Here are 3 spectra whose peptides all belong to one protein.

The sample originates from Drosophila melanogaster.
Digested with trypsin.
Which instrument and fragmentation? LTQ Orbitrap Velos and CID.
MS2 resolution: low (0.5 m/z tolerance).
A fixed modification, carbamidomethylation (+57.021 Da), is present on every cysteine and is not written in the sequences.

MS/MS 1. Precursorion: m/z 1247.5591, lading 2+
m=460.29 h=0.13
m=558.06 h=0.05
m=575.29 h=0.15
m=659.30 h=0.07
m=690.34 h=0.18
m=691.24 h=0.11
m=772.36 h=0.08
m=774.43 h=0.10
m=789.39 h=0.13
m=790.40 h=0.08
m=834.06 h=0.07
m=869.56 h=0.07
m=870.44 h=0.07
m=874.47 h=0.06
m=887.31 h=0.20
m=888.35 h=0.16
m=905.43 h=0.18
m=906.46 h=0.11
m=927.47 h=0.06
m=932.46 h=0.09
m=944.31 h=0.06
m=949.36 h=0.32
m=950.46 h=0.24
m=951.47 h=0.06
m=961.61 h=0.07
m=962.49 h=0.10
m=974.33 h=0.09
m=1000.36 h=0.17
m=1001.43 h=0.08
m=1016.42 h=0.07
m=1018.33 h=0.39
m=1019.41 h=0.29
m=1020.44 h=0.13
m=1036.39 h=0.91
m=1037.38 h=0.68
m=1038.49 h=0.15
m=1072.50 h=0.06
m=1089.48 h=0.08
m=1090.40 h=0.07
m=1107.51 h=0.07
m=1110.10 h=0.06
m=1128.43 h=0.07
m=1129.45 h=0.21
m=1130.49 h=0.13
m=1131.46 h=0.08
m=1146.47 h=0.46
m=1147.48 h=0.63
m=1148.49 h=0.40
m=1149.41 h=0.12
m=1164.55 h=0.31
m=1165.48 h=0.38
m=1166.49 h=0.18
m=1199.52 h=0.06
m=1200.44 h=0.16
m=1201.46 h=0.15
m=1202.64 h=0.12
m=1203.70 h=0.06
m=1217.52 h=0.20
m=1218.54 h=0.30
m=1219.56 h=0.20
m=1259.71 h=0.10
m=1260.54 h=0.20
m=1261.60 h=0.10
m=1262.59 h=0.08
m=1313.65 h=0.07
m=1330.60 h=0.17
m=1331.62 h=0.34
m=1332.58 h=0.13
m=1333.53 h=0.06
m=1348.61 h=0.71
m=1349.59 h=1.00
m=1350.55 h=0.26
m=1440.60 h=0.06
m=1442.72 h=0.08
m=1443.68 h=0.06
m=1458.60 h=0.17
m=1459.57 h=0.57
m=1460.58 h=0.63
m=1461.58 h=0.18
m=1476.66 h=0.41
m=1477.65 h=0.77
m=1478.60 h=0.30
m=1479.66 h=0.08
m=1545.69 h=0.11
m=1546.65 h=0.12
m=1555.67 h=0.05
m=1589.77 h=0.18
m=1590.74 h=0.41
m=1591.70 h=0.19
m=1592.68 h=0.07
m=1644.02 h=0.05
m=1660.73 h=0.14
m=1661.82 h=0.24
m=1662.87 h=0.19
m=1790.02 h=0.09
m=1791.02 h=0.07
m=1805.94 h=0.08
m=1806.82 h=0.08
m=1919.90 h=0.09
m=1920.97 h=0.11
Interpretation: MDLSEEEALQIAQSCVDDNAQK
Match confidence: secure, 98%
Peak labels: 460.29 y(4), 575.29 y(5), 690.34 y(6), 772.36 y(7)-NH3, 789.39 y(7), 790.40 y(7) iso1, 887.31 b(8)-H2O, 905.43 b(8), 906.46 b(8) iso1, 949.36 y(8), 950.46 y(8) iso1, 1000.36 b(9)-H2O, 1001.43 b(9)-H2O iso1, 1018.33 b(9), 1036.39 y(9), 1037.38 y(9) iso1, 1128.43 b(10)-H2O, 1129.45 b(10)-NH3, 1130.49 b(10)-NH3 iso1, 1146.47 b(10), 1147.48 y(10)-NH3, 1148.49 y(10)-NH3 iso1, 1164.55 y(10), 1217.52 y(11)-H2O, 1313.65 b(12)-NH3, 1330.60 b(12), 1348.61 y(12), 1440.60 b(13)-H2O, 1458.60 b(13) or y(13)-H2O, 1459.57 y(13)-NH3, 1460.58 y(13)-NH3 iso1, 1476.66 y(13), 1545.69 b(14), 1546.65 b(14) iso1, 1589.77 y(14), 1660.73 y(15), 1919.90 b(17), 1920.97 b(17) iso1

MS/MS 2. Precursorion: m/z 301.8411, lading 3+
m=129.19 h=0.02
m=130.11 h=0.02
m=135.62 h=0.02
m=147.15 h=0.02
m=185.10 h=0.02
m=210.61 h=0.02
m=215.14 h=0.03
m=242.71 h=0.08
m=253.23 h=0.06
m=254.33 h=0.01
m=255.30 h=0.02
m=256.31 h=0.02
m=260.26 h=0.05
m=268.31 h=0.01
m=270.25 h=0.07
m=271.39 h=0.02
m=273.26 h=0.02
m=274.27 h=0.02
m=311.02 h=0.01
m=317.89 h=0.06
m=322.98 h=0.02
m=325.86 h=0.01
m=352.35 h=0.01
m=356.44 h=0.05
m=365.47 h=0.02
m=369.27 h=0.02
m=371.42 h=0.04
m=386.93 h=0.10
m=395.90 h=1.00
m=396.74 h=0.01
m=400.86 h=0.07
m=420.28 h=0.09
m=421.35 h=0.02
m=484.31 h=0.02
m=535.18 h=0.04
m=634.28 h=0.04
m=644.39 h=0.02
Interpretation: IRVDCLK
Match confidence: secure, 99%
Peak labels: 129.19 y(1)-H2O, 210.61 y(3)++, 242.71 b(4)++, 253.23 b(2)-NH3, 260.26 y(2), 270.25 b(2), 317.89 y(5)++, 386.93 y(6)-H2O++, 395.90 y(6)++, 420.28 y(3), 421.35 y(3) iso1, 535.18 y(4), 634.28 y(5)

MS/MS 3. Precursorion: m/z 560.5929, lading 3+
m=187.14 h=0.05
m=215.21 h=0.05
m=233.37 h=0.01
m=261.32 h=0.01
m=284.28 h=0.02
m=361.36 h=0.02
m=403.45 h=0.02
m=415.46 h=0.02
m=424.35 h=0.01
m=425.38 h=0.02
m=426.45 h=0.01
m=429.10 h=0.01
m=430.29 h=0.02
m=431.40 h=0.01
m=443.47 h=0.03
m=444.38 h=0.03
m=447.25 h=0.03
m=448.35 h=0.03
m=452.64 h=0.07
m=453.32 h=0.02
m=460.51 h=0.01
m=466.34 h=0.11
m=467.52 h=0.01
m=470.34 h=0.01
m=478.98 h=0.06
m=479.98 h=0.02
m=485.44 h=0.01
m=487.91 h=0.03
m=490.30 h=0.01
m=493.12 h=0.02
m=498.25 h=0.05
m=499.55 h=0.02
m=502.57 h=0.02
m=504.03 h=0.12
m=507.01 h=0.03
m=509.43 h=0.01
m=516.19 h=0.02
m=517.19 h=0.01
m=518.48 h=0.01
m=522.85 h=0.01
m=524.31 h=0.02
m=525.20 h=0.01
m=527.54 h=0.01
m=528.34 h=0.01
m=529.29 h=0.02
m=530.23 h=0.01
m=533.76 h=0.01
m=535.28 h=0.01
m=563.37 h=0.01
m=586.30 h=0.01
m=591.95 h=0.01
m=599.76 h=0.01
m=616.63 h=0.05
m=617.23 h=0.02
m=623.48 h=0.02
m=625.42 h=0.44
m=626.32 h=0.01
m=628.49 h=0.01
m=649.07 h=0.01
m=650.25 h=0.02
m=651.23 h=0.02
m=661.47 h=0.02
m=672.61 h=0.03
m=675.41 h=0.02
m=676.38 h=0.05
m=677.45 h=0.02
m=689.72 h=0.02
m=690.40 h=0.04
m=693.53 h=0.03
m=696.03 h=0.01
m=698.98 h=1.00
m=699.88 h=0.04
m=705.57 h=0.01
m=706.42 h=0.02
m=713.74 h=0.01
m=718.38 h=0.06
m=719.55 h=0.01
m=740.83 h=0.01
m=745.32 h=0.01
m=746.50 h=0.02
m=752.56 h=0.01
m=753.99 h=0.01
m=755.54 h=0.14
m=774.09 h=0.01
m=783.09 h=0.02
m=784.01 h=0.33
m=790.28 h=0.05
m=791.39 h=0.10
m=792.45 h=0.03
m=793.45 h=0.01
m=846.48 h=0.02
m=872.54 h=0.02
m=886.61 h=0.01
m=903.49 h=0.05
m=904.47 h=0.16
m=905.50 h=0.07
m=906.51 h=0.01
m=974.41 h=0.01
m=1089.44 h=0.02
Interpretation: LGIFCDQQGYHADR
Match confidence: secure, 99%
Peak labels: 284.28 b(3), 466.34 y(11)+++, 487.91 y(8)++, 498.25 y(4), 504.03 y(12)+++, 625.42 y(10)++, 698.98 y(11)++, 718.38 y(6), 719.55 y(6) iso1, 755.54 y(12)++, 784.01 y(13)++

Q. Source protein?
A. Odorant-binding protein 99c (Obp99c, A9QK28).

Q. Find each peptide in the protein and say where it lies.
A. IRVDCLK (31-37), LGIFCDQQGYHADR (71-84), MDLSEEEALQIAQSCVDDNAQK (91-112).

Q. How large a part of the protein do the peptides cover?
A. Together they cover 43 out of 151 residues (28%).